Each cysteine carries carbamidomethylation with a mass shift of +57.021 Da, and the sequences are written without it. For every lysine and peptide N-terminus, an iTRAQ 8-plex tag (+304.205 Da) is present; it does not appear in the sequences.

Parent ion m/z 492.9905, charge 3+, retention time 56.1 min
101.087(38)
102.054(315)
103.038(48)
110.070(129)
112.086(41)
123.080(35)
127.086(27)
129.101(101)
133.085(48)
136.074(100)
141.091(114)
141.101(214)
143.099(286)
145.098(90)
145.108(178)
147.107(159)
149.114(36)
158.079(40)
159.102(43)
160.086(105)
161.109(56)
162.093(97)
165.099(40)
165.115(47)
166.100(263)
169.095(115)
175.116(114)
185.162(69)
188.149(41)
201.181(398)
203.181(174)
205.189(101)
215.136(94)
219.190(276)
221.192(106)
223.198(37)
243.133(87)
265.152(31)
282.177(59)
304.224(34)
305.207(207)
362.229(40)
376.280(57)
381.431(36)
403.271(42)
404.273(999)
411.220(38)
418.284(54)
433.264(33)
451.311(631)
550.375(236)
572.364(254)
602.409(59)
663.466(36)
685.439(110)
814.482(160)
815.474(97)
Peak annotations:
y1 +K	451.311
y2 +V	550.375
y3 +L	663.466
b1 +V	404.273
b3 +PA	572.364
b4 +L	685.439
b5 +E	814.482
a1	376.280
int(PAL)	282.177
int(PALE)	411.220
immonium E	102.054
cleaved tag	305.207
Proposed sequence: VPALELVK
Match probability: 90%
Modified residues: only the fixed ones; Elemental formula: C55[13C]14H121N15[15N]2O17; Mass error: -2.7 ppm; Bonds covered: 6 of 7; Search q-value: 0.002; Neutral mass: 1475.950 Da; Order taken from the database: P2-A3

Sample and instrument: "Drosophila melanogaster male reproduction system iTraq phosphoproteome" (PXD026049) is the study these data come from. The analysed material came from Drosophila melanogaster. Conditions of this sample: material: male reproductive system (testis, accessory gland, ejaculatory duct, ejaculatory bulb); extract: TiO2 phosphopeptide enrichment; mixed conditions: Wolbachia wMel-infected and uninfected males, 3 replicates each. The sample was digested using trypsin. The fragmentation method was HCD, and the measurements were made on Q Exactive HF.